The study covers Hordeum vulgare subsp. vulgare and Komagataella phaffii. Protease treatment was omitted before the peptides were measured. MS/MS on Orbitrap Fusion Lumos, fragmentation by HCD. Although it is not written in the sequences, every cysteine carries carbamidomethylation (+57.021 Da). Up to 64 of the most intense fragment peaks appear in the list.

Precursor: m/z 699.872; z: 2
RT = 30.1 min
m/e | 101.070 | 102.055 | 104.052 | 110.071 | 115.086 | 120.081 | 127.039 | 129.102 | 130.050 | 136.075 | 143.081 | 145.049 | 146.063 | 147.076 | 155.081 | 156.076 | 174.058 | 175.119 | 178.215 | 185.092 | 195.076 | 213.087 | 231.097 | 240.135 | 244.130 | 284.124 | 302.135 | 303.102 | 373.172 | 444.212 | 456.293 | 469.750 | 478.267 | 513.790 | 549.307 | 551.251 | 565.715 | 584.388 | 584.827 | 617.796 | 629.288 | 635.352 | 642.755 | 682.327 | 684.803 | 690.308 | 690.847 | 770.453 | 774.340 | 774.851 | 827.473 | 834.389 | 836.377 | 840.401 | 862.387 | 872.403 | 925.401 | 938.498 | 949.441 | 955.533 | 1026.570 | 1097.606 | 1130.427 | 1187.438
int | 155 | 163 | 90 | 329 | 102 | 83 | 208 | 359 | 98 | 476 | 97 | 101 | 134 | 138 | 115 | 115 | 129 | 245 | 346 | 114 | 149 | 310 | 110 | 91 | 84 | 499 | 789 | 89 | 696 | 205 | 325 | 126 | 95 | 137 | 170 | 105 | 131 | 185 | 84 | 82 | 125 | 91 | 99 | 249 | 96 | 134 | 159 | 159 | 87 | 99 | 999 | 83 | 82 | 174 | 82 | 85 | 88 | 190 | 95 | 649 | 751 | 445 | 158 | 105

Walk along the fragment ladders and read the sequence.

For precursor m/z 699.872 and charge 2+: neutral mass 1397.729 Da.

With water plus a proton (19.018) as the starting point, the y ladder from the C-terminus reads:
y1 175.119: +156.101 = R
y(n) 456.293: +281.174 = residues not identified by this step
y(n) 584.388: +128.095 = K
y(n) 770.453: +186.065 = a gap that could be W, or A + D, or E + G
y(n) 827.473: +57.020 = G
y(n) 955.533: +128.060 = Q
y(n) 1026.570: +71.037 = A
y(n) 1097.606: +71.036 = A
Final y -> MH+: 301.13 = residues not identified by this step

b ions read from the N-terminal end; the starting point is a proton (1.007):
b1 130.050: +129.043 = a mass that would fit E
b2 231.097: +101.047 = T
b3 302.135: +71.038 = A
b4 373.172: +71.037 = A
b5 444.212: +71.040 = A
b7 629.288: +185.076 = a gap that could be A + N, or G + Q

Partial sequence: <129.043>TAAAQG<186.065>K<281.174>R.

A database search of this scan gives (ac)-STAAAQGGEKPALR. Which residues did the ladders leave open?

(ac)-S weighs 129.043, for the gap of 129.043.
GE weighs 186.064, for the gap of 186.065.
PAL weighs 281.174, for the gap of 281.174.
Its calculated mass is 1397.726 Da, and the precursor gives 1397.729.

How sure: very high, 99%
Labelled peaks: 175.119 = y1 +R, 456.293 = y4 +PAL, 584.388 = y5 +K, 770.453 = y7 +GE, 827.473 = y8 +G, 955.533 = y9 +Q, 478.267 = y9 2+, 1026.570 = y10 +A, 513.790 = y10 2+, 1097.606 = y11 +A, 549.307 = y11 2+, 584.827 = y12 2+ +A, 635.352 = y13 2+ +T, 130.050 = b1 +(ac)-S, 231.097 = b2 +T, 302.135 = b3 +A, 373.172 = b4 +A, 444.212 = b5 +A, 629.288 = b7 +QG, 938.498 = y9-NH3, 213.087 = b2-H2O, 284.124 = b3-H2O, 102.055 = a1, 115.086 = AA-CO internal, 143.081 = AA internal, 244.130 = TAA internal, 101.070 = imm. Q